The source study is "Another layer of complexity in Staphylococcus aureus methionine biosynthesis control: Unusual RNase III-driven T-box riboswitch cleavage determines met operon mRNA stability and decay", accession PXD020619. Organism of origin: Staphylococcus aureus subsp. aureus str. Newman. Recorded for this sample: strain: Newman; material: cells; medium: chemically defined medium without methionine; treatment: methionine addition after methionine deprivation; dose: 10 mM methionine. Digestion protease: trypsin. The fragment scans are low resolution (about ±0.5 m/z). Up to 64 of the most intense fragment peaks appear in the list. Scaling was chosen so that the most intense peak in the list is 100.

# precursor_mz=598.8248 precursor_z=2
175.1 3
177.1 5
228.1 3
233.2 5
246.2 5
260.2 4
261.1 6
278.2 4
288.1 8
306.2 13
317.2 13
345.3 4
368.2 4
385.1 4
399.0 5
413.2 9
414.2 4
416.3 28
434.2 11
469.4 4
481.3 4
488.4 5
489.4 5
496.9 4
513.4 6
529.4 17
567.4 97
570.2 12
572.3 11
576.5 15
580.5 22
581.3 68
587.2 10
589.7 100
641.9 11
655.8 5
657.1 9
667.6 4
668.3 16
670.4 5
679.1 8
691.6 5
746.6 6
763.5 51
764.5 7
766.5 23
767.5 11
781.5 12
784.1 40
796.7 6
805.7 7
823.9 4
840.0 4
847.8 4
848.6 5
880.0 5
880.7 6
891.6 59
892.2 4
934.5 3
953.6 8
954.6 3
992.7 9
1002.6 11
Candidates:
  [+57.0215]-FTQYAIVAAR: moderate
Neutral mass: 1195.635 Da
Peak annotations: {"y1": 175.1, "a1": 177.1, "y2-H2O": 228.1, "y2": 246.2, "a2": 278.2, "b2-H2O": 288.1, "b2": 306.2, "y3": 317.2, "y4": 416.3, "b3": 434.2, "y9++": 496.9, "y5": 529.4, "precursor-H2O++": 589.7, "b5": 668.3, "y7": 763.5, "b6": 781.5, "y8": 891.6, "b8-NH3": 934.5, "y9": 992.7}